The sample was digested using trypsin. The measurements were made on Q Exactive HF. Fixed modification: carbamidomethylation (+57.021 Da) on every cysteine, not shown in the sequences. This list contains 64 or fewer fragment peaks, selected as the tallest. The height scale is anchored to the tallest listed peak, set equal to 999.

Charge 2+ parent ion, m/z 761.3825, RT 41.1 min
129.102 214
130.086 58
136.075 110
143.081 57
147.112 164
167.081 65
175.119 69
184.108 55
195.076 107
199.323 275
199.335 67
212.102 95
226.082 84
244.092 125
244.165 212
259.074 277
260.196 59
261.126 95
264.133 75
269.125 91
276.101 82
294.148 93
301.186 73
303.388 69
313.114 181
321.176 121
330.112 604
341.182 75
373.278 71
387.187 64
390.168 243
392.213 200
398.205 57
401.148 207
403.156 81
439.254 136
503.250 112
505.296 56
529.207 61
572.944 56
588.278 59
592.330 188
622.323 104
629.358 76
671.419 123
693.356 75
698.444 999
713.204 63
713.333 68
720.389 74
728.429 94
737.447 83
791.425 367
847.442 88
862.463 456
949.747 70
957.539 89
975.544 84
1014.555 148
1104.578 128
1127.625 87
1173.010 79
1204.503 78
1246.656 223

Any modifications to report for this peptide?
Yes. The peptide carries the following: oxidation on M2.

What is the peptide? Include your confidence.
  QM[+15.9949]AAELAAQSLASSK (prob. 0.99)

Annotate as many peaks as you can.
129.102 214 y1-H2O
130.086 58 y1-NH3
136.075 110 ?
143.081 57 ?
147.112 164 y1
167.081 65 ?
175.119 69 ?
184.108 55 ?
195.076 107 ?
199.323 275 ?
199.335 67 ?
212.102 95 b2-CH4SO
226.082 84 ?
244.092 125 ?
244.165 212 ?
259.074 277 b2-NH3
260.196 59 ?
261.126 95 ?
264.133 75 ?
269.125 91 ?
276.101 82 b2
294.148 93 ?
301.186 73 ?
303.388 69 ?
313.114 181 ?
321.176 121 y3
330.112 604 b3-NH3
341.182 75 ?
373.278 71 ?
387.187 64 ?
390.168 243 ?
392.213 200 y4
398.205 57 ?
401.148 207 b4-NH3
403.156 81 ?
439.254 136 ?
503.250 112 ?
505.296 56 y5
529.207 61 b5-H2O
572.944 56 ?
588.278 59 ?
592.330 188 y6
622.323 104 ?
629.358 76 ?
671.419 123 ?
693.356 75 ?
698.444 999 ?
713.204 63 ?
713.333 68 b7-H2O
720.389 74 y7
728.429 94 ?
737.447 83 ?
791.425 367 y8
847.442 88 ?
862.463 456 y9
949.747 70 ?
957.539 89 y10-H2O
975.544 84 y10
1014.555 148 ?
1104.578 128 y11
1127.625 87 ?
1173.010 79 ?
1204.503 78 ?
1246.656 223 y13

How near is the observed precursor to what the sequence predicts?
The calculated m/z comes out at 761.3825, for an error of 0.0 ppm.

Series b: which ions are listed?
b2.

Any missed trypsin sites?
None.

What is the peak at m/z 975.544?
The signal at m/z 975.544 is annotated y10: the last 10 residues (LAAQSLASSK), charge 1+.